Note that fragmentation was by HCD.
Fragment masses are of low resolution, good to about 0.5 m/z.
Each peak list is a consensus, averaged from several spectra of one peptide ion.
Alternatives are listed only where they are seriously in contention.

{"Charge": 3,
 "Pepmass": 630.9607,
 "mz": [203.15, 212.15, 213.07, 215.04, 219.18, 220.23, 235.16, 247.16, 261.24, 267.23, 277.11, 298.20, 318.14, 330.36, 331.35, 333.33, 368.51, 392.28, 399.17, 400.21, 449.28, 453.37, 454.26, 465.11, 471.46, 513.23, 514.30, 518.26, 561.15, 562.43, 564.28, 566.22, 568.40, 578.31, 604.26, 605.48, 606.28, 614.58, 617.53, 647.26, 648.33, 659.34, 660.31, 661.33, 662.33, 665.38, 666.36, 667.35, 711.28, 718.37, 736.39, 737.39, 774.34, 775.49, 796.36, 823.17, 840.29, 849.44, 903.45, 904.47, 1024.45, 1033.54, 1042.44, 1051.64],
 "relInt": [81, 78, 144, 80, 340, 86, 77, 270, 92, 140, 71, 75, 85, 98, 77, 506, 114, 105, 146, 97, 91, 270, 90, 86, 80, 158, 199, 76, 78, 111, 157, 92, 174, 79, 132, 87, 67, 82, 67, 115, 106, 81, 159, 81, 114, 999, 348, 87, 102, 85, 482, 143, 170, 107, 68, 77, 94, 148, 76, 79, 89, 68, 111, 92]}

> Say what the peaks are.
y2 at 261.24; y5 at 659.34; y5++ at 330.36; y7 at 849.44; y9 at 1051.64; y14++ at 823.17; b2 at 247.16; b4 at 449.28; b5 at 564.28; b6 at 711.28; b7 at 840.29; b9 at 1042.44; b12++ at 665.38; y9-H2O at 1033.54; b9-H2O at 1024.45; a2 at 219.18

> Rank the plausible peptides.
1) VFMADFEDSL(+6)APDWNK, 99%

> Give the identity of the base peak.
Ion b12++ is the peak at m/z 665.38: the first 12 residues (VFMADFEDSLAP), charge 2+.

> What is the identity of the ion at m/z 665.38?
The ion observed at m/z 665.38 is b12++. It represents the first 12 residues (VFMADFEDSLAP), charge 2+.

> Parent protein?
Malate synthase A (aceB, P08997), residues 113 to 128.

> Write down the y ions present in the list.
y2, y5, y7, y9 and y14.